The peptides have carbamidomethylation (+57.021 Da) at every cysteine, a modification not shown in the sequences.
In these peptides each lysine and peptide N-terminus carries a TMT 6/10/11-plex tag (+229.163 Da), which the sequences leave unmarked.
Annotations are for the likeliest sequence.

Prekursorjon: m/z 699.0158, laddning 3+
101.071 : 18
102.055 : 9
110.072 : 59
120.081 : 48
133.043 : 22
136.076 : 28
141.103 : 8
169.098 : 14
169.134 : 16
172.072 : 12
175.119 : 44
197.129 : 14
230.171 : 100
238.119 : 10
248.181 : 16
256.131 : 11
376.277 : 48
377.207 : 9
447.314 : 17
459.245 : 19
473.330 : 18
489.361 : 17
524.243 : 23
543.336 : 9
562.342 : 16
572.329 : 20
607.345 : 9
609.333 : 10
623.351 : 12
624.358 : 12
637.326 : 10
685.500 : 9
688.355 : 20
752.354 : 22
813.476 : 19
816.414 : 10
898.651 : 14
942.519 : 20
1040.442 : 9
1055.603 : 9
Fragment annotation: 101.071 (Q immonium), 102.055 (E immonium), 110.072 (H immonium), 120.081 (F immonium), 133.043 (C(cam) immonium), 175.119 (y1), 230.171 (cleaved tag), 377.207 (b1), 459.245 (y3), 524.243 (b2), 572.329 (y4), 609.333 (a3), 637.326 (b3), 688.355 (b4-CH4SO), 752.354 (b4), 813.476 (y6), 816.414 (b5-CH4SO), 942.519 (y7), 1040.442 (b6), 1055.603 (y8)
Matches:
1) M(+15.99)M(+15.99)LDQCLELQLFHR (almost certain)
PTMs: oxidation on M1 and oxidation on M2
Monoisotopic mass: 2094.0263 Da
Error: -0.4 ppm
Intensity explained: 62%
Cleavages seen: 10 of 13
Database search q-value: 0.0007
Protein: Spectrin alpha chain, non-erythrocytic 1 (SPTAN1, Q13813)
Protein positions: 1439-1452
Residues whose order the peaks leave open: Q5-C6, L9-Q10, F12-H13

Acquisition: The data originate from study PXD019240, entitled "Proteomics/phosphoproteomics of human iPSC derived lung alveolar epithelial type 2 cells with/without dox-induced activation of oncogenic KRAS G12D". Sample: Homo sapiens. Experimental condition: strain: iPSC line with NKX2-1 GFP and SFTPC tdTomato reporters; material: iPSC-derived alveolar epithelial type 2 cells; genotype: doxycycline-inducible KRAS G12D in AAVS1; extract: whole proteome; tmt mix: doxycycline vs vehicle. Cleaved with trypsin. The peptides were measured on Q Exactive HF-X. Where isotope peaks gave a fragment's charge, it was converted to its singly charged m/z.